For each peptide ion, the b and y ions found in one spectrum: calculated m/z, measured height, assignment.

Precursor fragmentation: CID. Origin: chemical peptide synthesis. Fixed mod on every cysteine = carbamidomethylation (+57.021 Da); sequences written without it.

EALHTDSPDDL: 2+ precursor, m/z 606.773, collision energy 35
x = 247.1288, i = 50, label = y2
x = 362.1558, i = 10, label = y3
x = 451.2299, i = 50, label = b4
x = 459.2086, i = 280, label = y4
x = 483.7118, i = 60, label = b9 2+
x = 541.2253, i = 999, label = b10 2+
x = 542.2513, i = 380, label = y10 2+
x = 546.2406, i = 90, label = y5
x = 552.2776, i = 50, label = b5
x = 661.2675, i = 20, label = y6
x = 667.3046, i = 100, label = b6
x = 754.3366, i = 350, label = b7
x = 762.3152, i = 60, label = y7
x = 851.3893, i = 20, label = b8
x = 899.3741, i = 10, label = y8
x = 966.4163, i = 150, label = b9
x = 1081.4432, i = 140, label = b10
x = 1083.4952, i = 10, label = y10

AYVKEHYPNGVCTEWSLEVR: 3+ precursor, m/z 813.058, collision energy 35
x = 235.1077, i = 30, label = b2
x = 274.1874, i = 160, label = y2
x = 296.1605, i = 20, label = b5 2+
x = 334.1761, i = 60, label = b3
x = 395.2163, i = 40, label = y6 2+
x = 403.2299, i = 80, label = y3
x = 446.2216, i = 10, label = b7 2+
x = 462.2711, i = 10, label = b4
x = 494.7480, i = 20, label = b8 2+
x = 510.2614, i = 20, label = y8 2+
x = 516.3140, i = 130, label = y4
x = 551.7695, i = 70, label = b9 2+
x = 580.2802, i = 50, label = b10 2+
x = 590.2768, i = 90, label = y9 2+
x = 591.3137, i = 60, label = b5
x = 603.3461, i = 400, label = y5
x = 629.8144, i = 190, label = b11 2+
x = 639.8110, i = 110, label = y10 2+
x = 668.3217, i = 60, label = y11 2+
x = 709.8297, i = 180, label = b12 2+
x = 725.3432, i = 40, label = y12 2+
x = 728.3726, i = 360, label = b6
x = 760.3536, i = 140, label = b13 2+
x = 773.8696, i = 999, label = y13 2+
x = 789.4254, i = 719, label = y6
x = 824.8749, i = 120, label = b14 2+
x = 855.4012, i = 390, label = y14 2+
x = 891.4359, i = 669, label = b7
x = 917.9145, i = 110, label = b15 2+
x = 918.4680, i = 400, label = y7
x = 923.9307, i = 40, label = y15 2+
x = 961.4305, i = 90, label = b16 2+
x = 988.4887, i = 100, label = b8
x = 1017.9725, i = 70, label = b17 2+
x = 1019.5156, i = 490, label = y8
x = 1052.4995, i = 200, label = y17 2+
x = 1082.4939, i = 370, label = b18 2+
x = 1102.5316, i = 330, label = b9
x = 1132.0281, i = 120, label = b19 2+
x = 1159.5531, i = 20, label = b10
x = 1179.5463, i = 609, label = y9
x = 1258.6215, i = 130, label = b11
x = 1278.6147, i = 50, label = y10
x = 1335.6361, i = 80, label = y11
x = 1449.6791, i = 20, label = y12
x = 1546.7318, i = 30, label = y13
x = 1648.7424, i = 10, label = b14

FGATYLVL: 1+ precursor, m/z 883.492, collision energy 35
x = 507.3177, i = 22, label = y4
x = 540.2453, i = 55, label = b5
x = 608.3654, i = 55, label = y5
x = 653.3293, i = 340, label = b6
x = 679.4025, i = 33, label = y6
x = 736.4240, i = 22, label = y7
x = 752.3978, i = 999, label = b7

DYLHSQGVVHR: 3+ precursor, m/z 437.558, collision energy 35
x = 156.5926, i = 30, label = y2 2+
x = 175.1190, i = 80, label = y1
x = 206.1268, i = 120, label = y3 2+
x = 255.6610, i = 30, label = y4 2+
x = 265.1239, i = 10, label = b4 2+
x = 279.0975, i = 220, label = b2
x = 284.1717, i = 60, label = y5 2+
x = 308.6399, i = 20, label = b5 2+
x = 312.1779, i = 220, label = y2
x = 348.2010, i = 20, label = y6 2+
x = 372.6692, i = 70, label = b6 2+
x = 392.1816, i = 200, label = b3
x = 401.1799, i = 100, label = b7 2+
x = 411.2463, i = 769, label = y3
x = 450.7141, i = 70, label = b8 2+
x = 460.2465, i = 539, label = y8 2+
x = 500.2484, i = 40, label = b9 2+
x = 510.3147, i = 60, label = y4
x = 516.7885, i = 999, label = y9 2+
x = 529.2405, i = 50, label = b4
x = 567.3362, i = 180, label = y5
x = 568.7778, i = 80, label = b10 2+
x = 598.3202, i = 50, label = y10 2+
x = 616.2725, i = 20, label = b5
x = 695.3947, i = 30, label = y6
x = 744.3311, i = 30, label = b6
x = 782.4268, i = 90, label = y7
x = 801.3526, i = 150, label = b7
x = 900.4210, i = 60, label = b8

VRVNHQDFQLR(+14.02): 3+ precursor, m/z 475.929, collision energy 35
x = 189.1346, i = 110, label = y1
x = 235.1477, i = 20, label = b4 2+
x = 256.1768, i = 20, label = b2
x = 302.2187, i = 170, label = y2
x = 303.6772, i = 360, label = b5 2+
x = 367.7065, i = 999, label = b6 2+
x = 410.7192, i = 330, label = y6 2+
x = 425.2199, i = 739, label = b7 2+
x = 430.2773, i = 210, label = y3
x = 469.2881, i = 270, label = b4
x = 498.7541, i = 70, label = b8 2+
x = 536.2701, i = 20, label = y8 2+
x = 562.7834, i = 90, label = b9 2+
x = 577.3456, i = 649, label = y4
x = 585.8044, i = 60, label = y9 2+
x = 606.3470, i = 839, label = b5
x = 619.3254, i = 60, label = b10 2+
x = 663.8549, i = 10, label = y10 2+
x = 692.3726, i = 919, label = y5
x = 820.4312, i = 260, label = y6

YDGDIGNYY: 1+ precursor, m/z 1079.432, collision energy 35
x = 345.1445, i = 30, label = y2
x = 451.1460, i = 60, label = b4
x = 459.1874, i = 10, label = y3
x = 516.2089, i = 30, label = y4
x = 564.2300, i = 160, label = b5
x = 621.2515, i = 100, label = b6
x = 629.2930, i = 110, label = y5
x = 735.2944, i = 210, label = b7
x = 801.3414, i = 60, label = y7
x = 898.3577, i = 999, label = b8
x = 916.3683, i = 20, label = y8

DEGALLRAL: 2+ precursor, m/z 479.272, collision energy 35
x = 203.1390, i = 54, label = y2
x = 245.0768, i = 127, label = b2
x = 302.0983, i = 91, label = b3
x = 359.2401, i = 182, label = y3
x = 373.1354, i = 236, label = b4
x = 413.7245, i = 999, label = b8 2+
x = 421.7584, i = 18, label = y8 2+
x = 472.3242, i = 363, label = y4
x = 486.2195, i = 54, label = b5
x = 585.4083, i = 345, label = y5
x = 599.3035, i = 109, label = b6
x = 656.4454, i = 54, label = y6
x = 713.4669, i = 254, label = y7
x = 755.4046, i = 109, label = b7
x = 826.4418, i = 636, label = b8

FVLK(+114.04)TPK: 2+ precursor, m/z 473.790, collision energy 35
x = 244.1656, i = 40, label = y2
x = 247.1441, i = 350, label = b2
x = 345.2133, i = 130, label = y3
x = 350.7213, i = 200, label = y5 2+
x = 360.2282, i = 60, label = b3
x = 400.2554, i = 30, label = y6 2+
x = 587.3511, i = 270, label = y4
x = 602.3660, i = 80, label = b4
x = 700.4352, i = 999, label = y5
x = 703.4138, i = 50, label = b5
x = 799.5036, i = 30, label = y6
x = 800.4665, i = 20, label = b6

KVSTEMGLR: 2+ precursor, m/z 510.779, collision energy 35
x = 175.1190, i = 20, label = y1
x = 228.1707, i = 50, label = b2
x = 288.2030, i = 20, label = y2
x = 315.2027, i = 10, label = b3
x = 345.2245, i = 40, label = y3
x = 476.2650, i = 130, label = y4
x = 545.2930, i = 30, label = b5
x = 605.3076, i = 60, label = y5
x = 676.3334, i = 10, label = b6
x = 706.3552, i = 100, label = y6
x = 733.3549, i = 10, label = b7
x = 793.3873, i = 999, label = y7
x = 846.4390, i = 30, label = b8
x = 892.4557, i = 519, label = y8

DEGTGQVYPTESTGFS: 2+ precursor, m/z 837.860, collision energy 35
x = 253.1183, i = 24, label = y2
x = 302.0983, i = 12, label = b3
x = 310.1397, i = 12, label = y3
x = 403.1460, i = 24, label = b4
x = 411.1874, i = 24, label = y4
x = 460.1674, i = 24, label = b5
x = 498.2195, i = 95, label = y5
x = 588.2260, i = 59, label = b6
x = 627.2620, i = 95, label = y6
x = 687.2944, i = 488, label = b7
x = 728.3098, i = 166, label = y7
x = 825.3625, i = 999, label = y8
x = 850.3577, i = 488, label = b8
x = 947.4105, i = 71, label = b9
x = 988.4258, i = 714, label = y9
x = 1048.4581, i = 71, label = b10
x = 1087.4943, i = 59, label = y10
x = 1177.5007, i = 155, label = b11
x = 1264.5328, i = 36, label = b12
x = 1272.5742, i = 36, label = y12
x = 1365.5804, i = 36, label = b13
x = 1422.6019, i = 71, label = b14

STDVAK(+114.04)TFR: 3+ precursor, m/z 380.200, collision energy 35
x = 175.1190, i = 30, label = y1
x = 189.0870, i = 120, label = b2
x = 304.1139, i = 60, label = b3
x = 322.1874, i = 90, label = y2
x = 333.1901, i = 170, label = y4 2+
x = 358.6823, i = 100, label = b6 2+
x = 368.7086, i = 999, label = y5 2+
x = 403.1823, i = 40, label = b4
x = 409.2061, i = 40, label = b7 2+
x = 418.2429, i = 80, label = y6 2+
x = 423.2350, i = 270, label = y3
x = 474.2195, i = 60, label = b5
x = 475.7563, i = 609, label = y7 2+
x = 526.2802, i = 50, label = y8 2+
x = 665.3729, i = 20, label = y4
x = 736.4100, i = 30, label = y5